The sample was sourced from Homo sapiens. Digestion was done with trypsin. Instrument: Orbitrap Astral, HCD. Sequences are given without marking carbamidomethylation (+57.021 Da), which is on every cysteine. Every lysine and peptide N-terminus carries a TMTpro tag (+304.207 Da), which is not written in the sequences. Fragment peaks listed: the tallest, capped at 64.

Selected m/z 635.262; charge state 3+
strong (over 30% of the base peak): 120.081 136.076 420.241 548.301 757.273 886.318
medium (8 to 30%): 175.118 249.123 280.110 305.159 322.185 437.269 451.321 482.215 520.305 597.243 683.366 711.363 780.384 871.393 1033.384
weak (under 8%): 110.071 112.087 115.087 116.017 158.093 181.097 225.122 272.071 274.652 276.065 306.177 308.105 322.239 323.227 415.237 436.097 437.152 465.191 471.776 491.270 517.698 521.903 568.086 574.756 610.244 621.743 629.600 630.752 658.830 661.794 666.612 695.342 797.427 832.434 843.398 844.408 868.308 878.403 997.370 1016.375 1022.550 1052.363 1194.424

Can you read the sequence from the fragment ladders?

The precursor ion (m/z 635.262, charge 3+) has a neutral mass of 1902.764 Da.

Reading from the C-terminal end, the y series starts at water plus a proton (19.018):
y1 175.118: +156.100 = R
y2 322.185: +147.067 = F
y3 482.215: +160.030 = C(+57.02)
y4 597.243: +115.028 = D
y5 757.273: +160.030 = C(+57.02)
y6 886.318: +129.045 = E
y7 1033.384: +147.066 = F
Last y ion to MH+: 870.39 = an unread stretch

b fragments, read from the N-terminus, starting with one proton (1.007):
b1 420.241: +419.234 = D with the terminal +304.21
b2 548.301: +128.060 = Q
b3 711.363: +163.062 = Y
b4 871.393: +160.030 = C(+57.02)

The matching peptide is DQYCFECDCFR; 1902.766 Da is its calculated mass.

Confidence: confident
Interpreted peaks:
y1	175.12
y2	322.19
y3	482.22
y4	597.24
y5	757.27
y6	886.32
y7	1033.38
b1	420.24
b2	548.30
b3	711.36
b4	871.39
y1-NH3	158.09
y2-NH3	305.16
y3-NH3	465.19
y6-H2O	868.31
a2	520.31
a3	683.37
a4	843.40
int(CD)	276.07
int(CF-CO)	280.11
int(CF)	308.11
int(CDC)	436.10
imm R-NH3	112.09
imm F	120.08
imm Y	136.08